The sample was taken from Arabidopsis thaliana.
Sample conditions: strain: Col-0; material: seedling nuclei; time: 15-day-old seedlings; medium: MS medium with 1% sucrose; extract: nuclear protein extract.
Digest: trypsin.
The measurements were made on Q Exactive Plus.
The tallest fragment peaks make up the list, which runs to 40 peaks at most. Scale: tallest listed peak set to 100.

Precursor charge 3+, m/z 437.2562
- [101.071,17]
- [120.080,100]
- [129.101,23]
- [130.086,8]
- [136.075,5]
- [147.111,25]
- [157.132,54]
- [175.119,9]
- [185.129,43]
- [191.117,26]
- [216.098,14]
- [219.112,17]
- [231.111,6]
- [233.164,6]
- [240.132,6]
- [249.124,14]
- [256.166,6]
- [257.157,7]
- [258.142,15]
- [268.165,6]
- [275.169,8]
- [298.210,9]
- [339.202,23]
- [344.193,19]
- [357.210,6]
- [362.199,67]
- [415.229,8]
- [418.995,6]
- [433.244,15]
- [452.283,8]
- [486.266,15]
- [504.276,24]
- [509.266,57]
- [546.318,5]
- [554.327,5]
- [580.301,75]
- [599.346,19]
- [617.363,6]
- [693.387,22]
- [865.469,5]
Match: LAIFTALAFSQK
Conf.: 99%
Runners-up: nothing close
Mods: none; Monoisotopic mass: 1308.7442 Da; Share of listed intensity explained: 82%; Precursor neutral mass: 1308.747 Da
Fragment assignments:
- [101.071,17] (Imm-Q)
- [120.080,100] (Imm-F)
- [129.101,23] (y(1)-H2O)
- [130.086,8] (y(1)-NH3)
- [136.075,5] (?)
- [147.111,25] (y(1))
- [157.132,54] (a(2))
- [175.119,9] (?)
- [185.129,43] (b(2))
- [191.117,26] (int(AF-CO))
- [216.098,14] (int(SQ))
- [219.112,17] (int(AF))
- [231.111,6] (?)
- [233.164,6] (?)
- [240.132,6] (?)
- [249.124,14] (?)
- [256.166,6] (?)
- [257.157,7] (y(2)-H2O)
- [258.142,15] (y(2)-NH3)
- [268.165,6] (?)
- [275.169,8] (y(2))
- [298.210,9] (b(3))
- [339.202,23] (?)
- [344.193,19] (y(3)-H2O)
- [357.210,6] (int(TALA))
- [362.199,67] (y(3))
- [415.229,8] (?)
- [418.995,6] (?)
- [433.244,15] (y(8)++)
- [452.283,8] (?)
- [486.266,15] (?)
- [504.276,24] (?)
- [509.266,57] (y(4))
- [546.318,5] (b(5))
- [554.327,5] (?)
- [580.301,75] (y(5))
- [599.346,19] (b(6)-H2O)
- [617.363,6] (b(6))
- [693.387,22] (y(6))
- [865.469,5] (y(8))